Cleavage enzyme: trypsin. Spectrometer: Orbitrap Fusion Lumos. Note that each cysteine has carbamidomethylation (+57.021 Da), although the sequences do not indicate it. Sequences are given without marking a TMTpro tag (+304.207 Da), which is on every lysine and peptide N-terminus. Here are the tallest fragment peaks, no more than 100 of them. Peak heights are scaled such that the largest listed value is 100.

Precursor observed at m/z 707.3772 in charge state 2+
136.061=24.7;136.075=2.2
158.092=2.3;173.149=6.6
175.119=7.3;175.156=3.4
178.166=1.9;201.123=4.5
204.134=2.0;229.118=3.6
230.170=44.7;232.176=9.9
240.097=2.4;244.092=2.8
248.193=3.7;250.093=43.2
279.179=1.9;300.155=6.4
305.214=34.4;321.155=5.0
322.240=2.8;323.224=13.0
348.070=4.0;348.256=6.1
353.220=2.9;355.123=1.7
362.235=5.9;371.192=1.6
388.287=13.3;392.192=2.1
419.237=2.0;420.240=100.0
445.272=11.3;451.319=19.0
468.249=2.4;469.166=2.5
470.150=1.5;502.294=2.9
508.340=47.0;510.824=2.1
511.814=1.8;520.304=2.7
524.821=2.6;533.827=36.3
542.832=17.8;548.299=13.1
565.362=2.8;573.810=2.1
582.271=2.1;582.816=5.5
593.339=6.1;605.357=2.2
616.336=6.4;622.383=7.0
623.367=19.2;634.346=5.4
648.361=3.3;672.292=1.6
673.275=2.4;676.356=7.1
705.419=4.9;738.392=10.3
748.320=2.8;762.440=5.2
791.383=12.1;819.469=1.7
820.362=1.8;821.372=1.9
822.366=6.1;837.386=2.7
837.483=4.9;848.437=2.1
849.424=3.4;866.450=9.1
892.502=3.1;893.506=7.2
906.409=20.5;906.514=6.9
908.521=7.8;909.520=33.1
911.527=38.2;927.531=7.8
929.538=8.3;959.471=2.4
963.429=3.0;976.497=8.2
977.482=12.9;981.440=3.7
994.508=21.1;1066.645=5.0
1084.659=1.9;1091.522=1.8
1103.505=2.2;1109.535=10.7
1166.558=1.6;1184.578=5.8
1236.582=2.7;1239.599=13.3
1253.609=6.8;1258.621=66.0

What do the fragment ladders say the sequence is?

Charge 2+ and m/z 707.3772 put the neutral mass of the precursor at 1412.740 Da.

y series, C-terminal end first, starting from the mass of water plus a proton (19.018):
y1 451.319: +432.301 = K(+304.21)
y2 508.340: +57.021 = G
y3 623.367: +115.027 = D
y4 738.392: +115.025 = D
y5 866.450: +128.058 = Q
y6 994.508: +128.058 = Q
Interval from the last y ion to the full peptide (MH+): 419.24 = possibly D, after taking off the terminal +304.21

The b ladder begins at 1.007 (a proton) and is read from the N-terminus:
b1 420.240: +419.233 = possibly D, after taking off the terminal +304.21
b2 548.299: +128.059 = Q
b3 676.356: +128.057 = Q
b4 791.383: +115.027 = D
b5 906.409: +115.026 = D
b6 963.429: +57.020 = G
Taking water and the last b ion from MH+ leaves 432.31 = K(+304.21)

These singly charged ions give only part of the sequence: <419.233>QQDDGK.

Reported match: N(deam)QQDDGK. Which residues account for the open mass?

419.233: (tmtpro)-N(deam), 419.234 by calculation
Whole peptide: calculated 1412.739 Da, measured 1412.740.

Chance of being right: 99%
Assignments:
y1 451.319
y2 508.340
y3 623.367
y4 738.392
y5 866.450
y6 994.508
b1 420.240
b2 548.299
b3 676.356
b4 791.383
b5 906.409
b6 963.429
y3-H2O 605.357
y5-H2O 848.437
y5-NH3 849.424
y6-H2O 976.497
y6-NH3 977.482
a2 520.304
a3 648.361
cleaved tag 305.214